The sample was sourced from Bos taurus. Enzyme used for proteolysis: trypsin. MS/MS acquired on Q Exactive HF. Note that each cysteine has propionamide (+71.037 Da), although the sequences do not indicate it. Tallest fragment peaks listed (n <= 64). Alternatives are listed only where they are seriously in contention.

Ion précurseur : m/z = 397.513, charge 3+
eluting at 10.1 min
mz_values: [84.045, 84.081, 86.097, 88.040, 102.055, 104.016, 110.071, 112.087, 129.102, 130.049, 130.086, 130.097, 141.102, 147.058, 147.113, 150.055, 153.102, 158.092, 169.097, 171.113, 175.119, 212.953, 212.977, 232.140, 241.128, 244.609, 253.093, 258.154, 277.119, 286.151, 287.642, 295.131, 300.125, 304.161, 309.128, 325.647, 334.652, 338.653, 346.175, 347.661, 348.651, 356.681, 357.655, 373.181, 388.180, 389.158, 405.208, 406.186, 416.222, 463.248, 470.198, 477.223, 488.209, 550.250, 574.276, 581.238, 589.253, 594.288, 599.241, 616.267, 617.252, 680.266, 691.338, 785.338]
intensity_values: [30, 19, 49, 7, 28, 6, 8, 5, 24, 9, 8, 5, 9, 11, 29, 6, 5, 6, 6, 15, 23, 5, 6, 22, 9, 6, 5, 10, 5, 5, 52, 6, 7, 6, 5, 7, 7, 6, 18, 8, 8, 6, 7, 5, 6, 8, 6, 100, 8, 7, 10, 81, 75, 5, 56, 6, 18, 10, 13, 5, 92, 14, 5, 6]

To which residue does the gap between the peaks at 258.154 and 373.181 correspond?
For a gap of 115.027, the match is aspartate (D), with residue mass 115.027.

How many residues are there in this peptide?
10 residues.

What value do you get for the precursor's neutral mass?
By the relation M = (m/z − 1.00728) × 3, M is 1189.517 Da.

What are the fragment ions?
y3 (406.186); b5 (617.252); y4 (477.223); b4 (488.209); y5 (574.276); y5^2+ (287.642); Imm-E-H2O (84.045); Imm-E (102.055); y1 (175.119); y2 (232.140); a5 (589.253); b5-H2O (599.241); b4-H2O (470.198); b2 (258.154); b2-NH3 (241.128); int(PA-CO) (141.102); y3-NH3 (389.158); b6-H2O^2+ (348.651); b6^2+ (357.655); b5-H2O^2+ (300.125); Imm-D (88.040); int(PA) (169.097); y1-NH3 (158.092); b7 (785.338); b4^2+ (244.609); b5^2+ (309.128); Imm-R-NH3 (112.087); b3 (373.181)

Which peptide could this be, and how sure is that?
TRDDEPACGR
Certainty: 0.99
Not ruled out: none found

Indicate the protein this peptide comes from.
Adipocyte plasma membrane-associated protein (APMAP, Q3T0E5), residues 141 to 150.

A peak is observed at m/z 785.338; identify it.
The peak at m/z 785.338 is the ion b7, which here means the first 7 residues (TRDDEPA), charge 1+.

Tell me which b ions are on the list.
b2, b3, b4, b5, b6 and b7.